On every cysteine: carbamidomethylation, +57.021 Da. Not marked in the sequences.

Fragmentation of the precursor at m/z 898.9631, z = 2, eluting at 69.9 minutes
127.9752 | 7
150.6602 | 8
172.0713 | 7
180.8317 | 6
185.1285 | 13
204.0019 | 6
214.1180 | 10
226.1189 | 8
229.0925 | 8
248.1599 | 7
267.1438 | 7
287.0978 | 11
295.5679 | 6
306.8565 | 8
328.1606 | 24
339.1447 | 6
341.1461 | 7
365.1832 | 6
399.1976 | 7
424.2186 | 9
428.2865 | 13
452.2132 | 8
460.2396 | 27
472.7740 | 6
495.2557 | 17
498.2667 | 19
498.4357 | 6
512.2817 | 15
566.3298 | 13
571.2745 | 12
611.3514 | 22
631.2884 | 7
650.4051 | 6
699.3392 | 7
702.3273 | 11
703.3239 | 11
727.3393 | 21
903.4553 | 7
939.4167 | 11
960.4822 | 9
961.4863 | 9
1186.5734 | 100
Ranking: {"IAVNNVPEGPAFQPDTK": "90%"}
Mods: none
Precursor mass error: +0.7 ppm
Backbone bonds with an ion: 7 of 16
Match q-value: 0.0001
From protein: Uncharacterized LOC115591284 (LOC115591284, A0A671UTC1)
Species: Sparus aurata
Precursor neutral mass: 1795.912 Da
Peaks accounted for:
b2+ 185.1285
internal-VN 214.1180
internal-QP 226.1189
internal-NN 229.0925
y2+ 248.1599
internal-VNN 328.1606
internal-QPD 341.1461
internal-AVNN 399.1976
internal-PEGPA 452.2132
y4+ 460.2396
b5-NH3+ 495.2557
b5+ 512.2817
y5-NH3+ 571.2745
b6+ 611.3514
y8+ 903.4553
y9+ 960.4822
y9+ iso1 961.4863
y11+ 1186.5734

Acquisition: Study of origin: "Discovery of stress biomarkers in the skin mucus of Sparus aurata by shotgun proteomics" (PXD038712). organism=Sparus aurata. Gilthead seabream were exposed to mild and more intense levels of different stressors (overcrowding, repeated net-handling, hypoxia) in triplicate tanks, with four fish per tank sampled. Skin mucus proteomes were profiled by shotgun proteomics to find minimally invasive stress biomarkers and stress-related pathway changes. Experimental condition: material: skin mucus; treatment: hypoxia. Proteins were subjected to digestion with trypsin. Data were collected on Q Exactive.